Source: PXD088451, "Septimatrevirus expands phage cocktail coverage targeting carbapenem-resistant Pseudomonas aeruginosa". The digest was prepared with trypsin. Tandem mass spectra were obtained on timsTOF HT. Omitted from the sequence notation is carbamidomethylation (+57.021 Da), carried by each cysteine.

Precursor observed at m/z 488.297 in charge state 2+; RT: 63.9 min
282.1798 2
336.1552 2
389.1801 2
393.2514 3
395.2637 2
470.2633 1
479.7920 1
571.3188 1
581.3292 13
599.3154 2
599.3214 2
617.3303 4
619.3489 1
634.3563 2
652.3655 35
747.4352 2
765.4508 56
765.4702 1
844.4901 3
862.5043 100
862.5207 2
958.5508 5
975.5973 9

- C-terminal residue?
  K (lysine).

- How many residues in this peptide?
  Its length is 9 residues.

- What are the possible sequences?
  LPLATSFVK
Estimated confidence: 99%
Other contenders: none

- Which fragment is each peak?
  int PLA at 282.1798, int TSF at 336.1552, y3 at 393.2514, b4 at 395.2637, int PLATS at 470.2633, y5 at 581.3292, int PLATSF at 617.3303, y6-H2O at 634.3563, y6 at 652.3655, y7-H2O at 747.4352, y7 at 765.4508, y8-H2O at 844.4901, y8 at 862.5043

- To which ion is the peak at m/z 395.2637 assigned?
  Peak at m/z 395.2637, assigned b4: the first 4 residues (LPLA), charge 1+.

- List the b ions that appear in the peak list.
  b4.